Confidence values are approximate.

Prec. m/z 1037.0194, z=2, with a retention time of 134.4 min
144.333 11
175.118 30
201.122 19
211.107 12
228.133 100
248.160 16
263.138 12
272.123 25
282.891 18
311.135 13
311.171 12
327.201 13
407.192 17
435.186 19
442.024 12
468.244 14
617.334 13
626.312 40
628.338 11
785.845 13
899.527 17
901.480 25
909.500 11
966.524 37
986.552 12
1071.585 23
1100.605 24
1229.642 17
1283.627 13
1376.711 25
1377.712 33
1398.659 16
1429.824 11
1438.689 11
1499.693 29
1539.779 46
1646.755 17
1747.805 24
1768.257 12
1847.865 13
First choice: VGDYVYFENSSSNPLLIR - 99%
Modifications: none
Calculated mass: 2072.0215 Da
Bonds covered: 9 of 17
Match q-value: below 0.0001
Source protein: Metastasis associated 1 (MTA1, A0A671Z0G3)
Position in protein: 8-25
Measured neutral mass: 2072.024 Da
Order taken from the database: V1-D3, S11-I17
Labelled peaks: {"175.118": "y1", "272.123": "b3", "407.192": "a4", "435.186": "b4", "899.527": "y8", "986.552": "y9", "1100.605": "y10", "1229.642": "y11", "1376.711": "y12", "1377.712": "y12+i", "1539.779": "y13"}

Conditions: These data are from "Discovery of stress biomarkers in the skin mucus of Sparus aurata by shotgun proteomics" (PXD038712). Sample species: Sparus aurata. Conditions of this sample: material: skin mucus; treatment: repeated net-handling. Peptides were generated by digestion with trypsin. The instrument used was Q Exactive.